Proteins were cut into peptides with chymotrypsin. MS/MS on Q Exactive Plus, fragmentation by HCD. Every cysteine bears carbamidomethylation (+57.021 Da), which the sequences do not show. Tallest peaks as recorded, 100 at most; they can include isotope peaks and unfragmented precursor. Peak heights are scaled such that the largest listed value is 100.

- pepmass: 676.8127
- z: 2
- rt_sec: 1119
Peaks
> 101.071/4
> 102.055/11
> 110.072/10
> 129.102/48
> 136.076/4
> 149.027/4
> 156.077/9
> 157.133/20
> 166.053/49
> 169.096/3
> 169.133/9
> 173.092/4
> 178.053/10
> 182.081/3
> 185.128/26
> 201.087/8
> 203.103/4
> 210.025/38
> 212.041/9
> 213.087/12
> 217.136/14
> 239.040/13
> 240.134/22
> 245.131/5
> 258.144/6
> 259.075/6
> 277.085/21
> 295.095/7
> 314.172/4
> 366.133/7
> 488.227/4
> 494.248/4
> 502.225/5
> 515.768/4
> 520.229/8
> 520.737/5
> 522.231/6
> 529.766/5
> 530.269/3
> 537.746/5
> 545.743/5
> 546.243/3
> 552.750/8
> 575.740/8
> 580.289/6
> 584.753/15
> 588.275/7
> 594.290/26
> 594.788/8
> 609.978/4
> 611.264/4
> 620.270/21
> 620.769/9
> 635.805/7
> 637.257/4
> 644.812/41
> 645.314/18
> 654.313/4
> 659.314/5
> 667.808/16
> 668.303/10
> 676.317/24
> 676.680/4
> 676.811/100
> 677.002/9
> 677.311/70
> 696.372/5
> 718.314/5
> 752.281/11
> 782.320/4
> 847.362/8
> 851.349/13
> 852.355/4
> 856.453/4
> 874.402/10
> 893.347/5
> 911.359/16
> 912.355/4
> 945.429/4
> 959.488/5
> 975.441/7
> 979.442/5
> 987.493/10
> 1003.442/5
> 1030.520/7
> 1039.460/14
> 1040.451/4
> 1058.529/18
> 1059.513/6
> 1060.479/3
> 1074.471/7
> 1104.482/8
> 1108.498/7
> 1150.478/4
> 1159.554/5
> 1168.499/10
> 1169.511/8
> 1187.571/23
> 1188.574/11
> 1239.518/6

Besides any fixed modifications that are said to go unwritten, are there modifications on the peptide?
Yes, the peptide bears oxidation on M11.

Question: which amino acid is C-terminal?
Methionine, written M.

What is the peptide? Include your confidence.
LAEKEREMAEM[+15.9949]
Match probability: 0.99

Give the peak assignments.
| m/z | ion |
|---|---|
| 166.053 | y1 |
| 295.095 | y2 |
| 366.133 | y3 |
| 782.320 | y6 |
| 911.359 | y7 |
| 1039.460 | y8 |
| 520.229 | y8^2+ |
| 1168.499 | y9 |
| 584.753 | y9^2+ |
| 620.270 | y10^2+ |
| 185.128 | b2 |
| 314.172 | b3 |
| 856.453 | b7 |
| 987.493 | b8 |
| 494.248 | b8^2+ |
| 1058.529 | b9 |
| 529.766 | b9^2+ |
| 1187.571 | b10 |
| 594.290 | b10^2+ |
| 277.085 | y2-H2O |
| 718.314 | y6-CH4SO |
| 847.362 | y7-CH4SO |
| 893.347 | y7-H2O |
| 1150.478 | y9-H2O |
| 552.750 | y9-CH4SO^2+ |
| 575.740 | y9-H2O^2+ |
| 588.275 | y10-CH4SO^2+ |
| 611.264 | y10-H2O^2+ |
| 157.133 | a2 |
| 644.812 | precursor-CH4SO^2+ |
| 667.808 | precursor-H2O^2+ |
| 676.811 | precursor^2+ |
| 173.092 | internal AE-CO |
| 201.087 | internal AE |
| 240.134 | internal EK-H2O |
| 258.144 | internal EK |
| 488.227 | internal REMA |
| 102.055 | Imm-E |
| 530.269 | b9^2+ iso1 |
| 594.788 | b10^2+ iso1 |
| 620.769 | y10^2+ iso1 |
| 645.314 | precursor-CH4SO^2+ iso1 |
| 677.311 | precursor^2+ iso1 |
| 912.355 | y7 iso1 |
| 1169.511 | y9 iso1 |
| 1188.574 | b10 iso1 |

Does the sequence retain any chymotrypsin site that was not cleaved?
Missed sites: 1, after L1.

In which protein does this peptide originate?
Prelamin-A/C (LMNA, P02545), residues 338 to 348.

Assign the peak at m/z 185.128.
That's b2 at m/z 185.128, in other words the first 2 residues (LA), charge 1+.